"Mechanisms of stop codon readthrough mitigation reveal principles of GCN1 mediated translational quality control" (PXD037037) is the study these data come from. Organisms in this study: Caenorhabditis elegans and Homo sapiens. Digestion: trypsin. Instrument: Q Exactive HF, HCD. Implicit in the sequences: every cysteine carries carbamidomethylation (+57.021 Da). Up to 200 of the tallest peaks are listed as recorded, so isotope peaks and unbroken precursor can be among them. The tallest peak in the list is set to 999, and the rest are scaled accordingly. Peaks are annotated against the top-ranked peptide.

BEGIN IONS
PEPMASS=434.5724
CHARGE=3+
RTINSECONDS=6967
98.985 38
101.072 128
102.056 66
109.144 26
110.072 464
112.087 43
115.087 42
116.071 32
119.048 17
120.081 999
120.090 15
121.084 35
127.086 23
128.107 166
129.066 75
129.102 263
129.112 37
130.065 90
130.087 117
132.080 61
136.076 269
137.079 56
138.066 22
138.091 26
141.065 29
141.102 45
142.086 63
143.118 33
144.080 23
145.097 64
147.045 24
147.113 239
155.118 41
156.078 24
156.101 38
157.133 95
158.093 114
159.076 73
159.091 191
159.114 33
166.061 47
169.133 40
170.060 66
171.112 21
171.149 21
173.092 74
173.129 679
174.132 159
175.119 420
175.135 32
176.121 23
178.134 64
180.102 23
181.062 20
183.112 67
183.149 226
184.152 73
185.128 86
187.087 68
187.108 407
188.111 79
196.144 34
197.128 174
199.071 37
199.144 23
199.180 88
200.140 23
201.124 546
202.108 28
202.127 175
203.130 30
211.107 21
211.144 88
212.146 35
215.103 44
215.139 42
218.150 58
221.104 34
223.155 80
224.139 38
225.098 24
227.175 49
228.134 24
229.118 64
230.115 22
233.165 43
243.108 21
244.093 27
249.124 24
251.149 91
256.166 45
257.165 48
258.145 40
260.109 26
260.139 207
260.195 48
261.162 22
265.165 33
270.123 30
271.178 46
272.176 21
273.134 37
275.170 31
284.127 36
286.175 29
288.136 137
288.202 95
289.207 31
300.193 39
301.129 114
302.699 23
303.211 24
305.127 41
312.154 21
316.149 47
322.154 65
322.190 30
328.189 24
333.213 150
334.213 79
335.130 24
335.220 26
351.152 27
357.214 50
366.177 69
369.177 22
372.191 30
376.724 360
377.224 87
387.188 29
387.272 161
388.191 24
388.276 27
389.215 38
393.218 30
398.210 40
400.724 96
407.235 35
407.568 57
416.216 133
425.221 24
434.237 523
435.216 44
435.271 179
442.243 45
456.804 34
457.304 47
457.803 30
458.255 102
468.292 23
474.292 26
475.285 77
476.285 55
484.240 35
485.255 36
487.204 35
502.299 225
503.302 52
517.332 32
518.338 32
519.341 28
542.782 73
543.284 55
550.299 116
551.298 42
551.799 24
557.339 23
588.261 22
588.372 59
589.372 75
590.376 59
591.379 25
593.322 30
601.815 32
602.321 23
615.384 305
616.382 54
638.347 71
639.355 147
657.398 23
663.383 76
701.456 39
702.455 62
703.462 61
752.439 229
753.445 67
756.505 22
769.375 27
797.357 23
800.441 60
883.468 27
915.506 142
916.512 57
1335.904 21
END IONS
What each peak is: 110.072 [immonium H], 112.087 [immonium R-NH3], 129.112 [immonium R], 136.076 [immonium Y], 137.079 [immonium Y M+1], 158.093 [y1-NH3], 159.091 [immonium W], 173.129 [a2], 174.132 [a2 M+1], 175.119 [y1], 175.135 [a2 M+2], 176.121 [y1 M+1], 183.112 [b2-H2O], 201.124 [b2], 202.127 [b2 M+1], 203.130 [b2 M+2], 271.178 [y2-NH3], 288.202 [y2], 289.207 [y2 M+1], 328.189 [int(IDV)], 366.177 [int(HID)], 376.724 [y6²⁺], 377.224 [y6²⁺ M+1], 387.272 [y3], 388.276 [y3 M+1], 458.255 [y7²⁺], 502.299 [y4], 503.302 [y4 M+1], 542.782 [y8-NH3²⁺], 543.284 [y8-NH3²⁺ M+1], 588.261 [int(TWYH)], 601.815 [y9²⁺], 602.321 [y9²⁺ M+1], 615.384 [y5], 616.382 [y5 M+1], 752.439 [y6], 753.445 [y6 M+1], 915.506 [y7], 916.512 [y7 M+1]
Putative peptide: VTWYHIDVLR (confident)
Chemical formula: C62H92N16O15
Monoisotopic mass: 1300.6928 Da
Precursor mass error: +2.0 ppm
Protein match: Laminin subunit alpha lam-3 (lam-3, G5ECE3)
Protein positions: 2354-2363
Order not fixed by the main ion series: none